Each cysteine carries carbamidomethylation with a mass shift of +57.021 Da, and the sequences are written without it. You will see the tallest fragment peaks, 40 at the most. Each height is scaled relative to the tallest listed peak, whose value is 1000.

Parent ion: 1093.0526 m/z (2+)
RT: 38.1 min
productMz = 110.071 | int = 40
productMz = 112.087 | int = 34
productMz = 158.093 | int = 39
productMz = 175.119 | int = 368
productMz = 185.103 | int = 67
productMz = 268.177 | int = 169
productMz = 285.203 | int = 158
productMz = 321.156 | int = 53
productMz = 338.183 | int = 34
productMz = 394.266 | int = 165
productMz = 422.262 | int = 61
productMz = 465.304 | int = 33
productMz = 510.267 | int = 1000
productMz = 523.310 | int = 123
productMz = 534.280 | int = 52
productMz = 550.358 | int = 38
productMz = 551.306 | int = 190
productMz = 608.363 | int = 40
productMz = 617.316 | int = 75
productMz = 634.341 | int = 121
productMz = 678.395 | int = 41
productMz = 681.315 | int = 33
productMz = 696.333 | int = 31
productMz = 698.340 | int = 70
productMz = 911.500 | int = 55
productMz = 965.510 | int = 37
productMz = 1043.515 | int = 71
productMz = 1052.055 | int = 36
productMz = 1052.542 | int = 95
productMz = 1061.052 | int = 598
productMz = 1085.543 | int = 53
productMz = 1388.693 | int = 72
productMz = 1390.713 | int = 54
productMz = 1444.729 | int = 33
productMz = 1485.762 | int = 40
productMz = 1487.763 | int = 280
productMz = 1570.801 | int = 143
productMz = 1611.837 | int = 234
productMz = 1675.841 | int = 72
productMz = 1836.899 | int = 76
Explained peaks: y1 +R (175.119), y2 +Y (338.183), y4 +TA (510.267), y6 +AD (696.333), y9 +YAI (1043.515), y12 +PHI (1390.713), y13 +P (1487.763), b2 +KR (285.203), b3 +H (422.262), b4 +E (551.306), b5 +M[Oxidation] (698.340), b14 (1675.841), y1-NH3 (158.093), y2-NH3 (321.156), y14-CH4SO (1570.801), y16-CH4SO (1836.899), b2-NH3 (268.177), b4-NH3 (534.280), b5-CH4SO (634.341), b5-NH3 (681.315), b8-CH4SO (965.510), b14-CH4SO (1611.837), a3 (394.266), a4 (523.310), precursor-CH4SO^2+ (1061.052), immonium H (110.071), immonium R-NH3 (112.087)
Sequence: KRHEM[Oxidation]PPHIYAIADTAYR
How sure: 99%
Chemical formula: C97H149N29O27S; Precursor error: +0.4 ppm; Intensity explained: 86%; Protein: Myosin-11 (MYH11, P35749); Protein positions: 146-163; Neutral mass: 2184.091 Da

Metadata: The sample was taken from Homo sapiens. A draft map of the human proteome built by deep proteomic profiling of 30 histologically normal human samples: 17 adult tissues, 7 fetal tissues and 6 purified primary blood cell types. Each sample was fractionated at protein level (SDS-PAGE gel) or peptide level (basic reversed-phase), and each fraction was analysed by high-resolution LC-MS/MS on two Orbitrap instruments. The sample: clinical group: histologically normal; time: adult; material: rectum; extract: basic reversed-phase peptide fractionation; method: basic reversed-phase fractionation, LTQ Orbitrap Elite; fraction: 14. Digestion of the proteins employed trypsin. Frag. method: HCD.